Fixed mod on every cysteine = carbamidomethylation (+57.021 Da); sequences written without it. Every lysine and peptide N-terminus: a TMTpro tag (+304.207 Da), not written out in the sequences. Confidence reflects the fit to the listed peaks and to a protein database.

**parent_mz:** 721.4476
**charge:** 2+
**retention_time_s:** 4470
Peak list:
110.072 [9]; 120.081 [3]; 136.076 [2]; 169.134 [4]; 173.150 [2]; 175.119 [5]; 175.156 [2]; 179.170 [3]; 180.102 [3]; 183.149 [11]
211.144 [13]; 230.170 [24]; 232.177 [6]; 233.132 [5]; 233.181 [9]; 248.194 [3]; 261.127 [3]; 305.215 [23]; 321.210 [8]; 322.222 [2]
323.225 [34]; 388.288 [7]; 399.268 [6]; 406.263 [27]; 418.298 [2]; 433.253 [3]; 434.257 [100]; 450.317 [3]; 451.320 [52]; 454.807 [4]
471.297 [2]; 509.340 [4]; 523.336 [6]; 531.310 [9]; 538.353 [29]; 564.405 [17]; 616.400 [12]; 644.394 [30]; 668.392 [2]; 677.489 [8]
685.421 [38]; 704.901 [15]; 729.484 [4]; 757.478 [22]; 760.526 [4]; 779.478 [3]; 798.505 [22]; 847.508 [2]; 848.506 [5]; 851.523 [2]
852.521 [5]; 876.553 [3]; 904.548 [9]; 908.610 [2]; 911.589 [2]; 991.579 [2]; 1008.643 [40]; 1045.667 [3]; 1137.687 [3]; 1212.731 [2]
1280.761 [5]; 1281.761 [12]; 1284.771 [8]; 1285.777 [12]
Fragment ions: y1+ +K = 451.320, y2+ +S = 538.353, y3+ +F = 685.421, y4+ +I = 798.505, y5+ +I = 911.589, y6+ +P = 1008.643, b1+ +E = 434.257, b2+ +P = 531.310, b3+ +I = 644.394, b4+ +I = 757.478, b5+ +F = 904.548, b6+ +S = 991.579, y3-NH3+ = 668.392, a1+ = 406.263, a3+ = 616.400, a4+ = 729.484, a5+ = 876.553, int PI-CO = 183.149, int PI = 211.144, int PIIF = 471.297, Imm-F = 120.081, tag ion = 305.215
Candidate: EPIIFSK 0.99
Mods: only the fixed ones
Molecular formula: C56[13C]14H114N10[15N]4O17
Theoretical neutral mass: 1440.8837 Da
Intensity explained: 63%
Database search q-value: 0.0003
Stretches of unproven order: none

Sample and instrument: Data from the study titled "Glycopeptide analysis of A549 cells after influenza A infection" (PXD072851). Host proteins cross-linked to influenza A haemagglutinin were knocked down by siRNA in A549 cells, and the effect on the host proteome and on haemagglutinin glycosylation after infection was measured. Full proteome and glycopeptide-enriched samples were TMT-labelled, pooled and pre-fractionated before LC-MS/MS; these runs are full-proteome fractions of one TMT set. Sample conditions: organism: Homo sapiens; influenza A virus; strain: A549; material: cells; fraction: F13. The peptides result from digestion with trypsin. Dissociation method: HCD.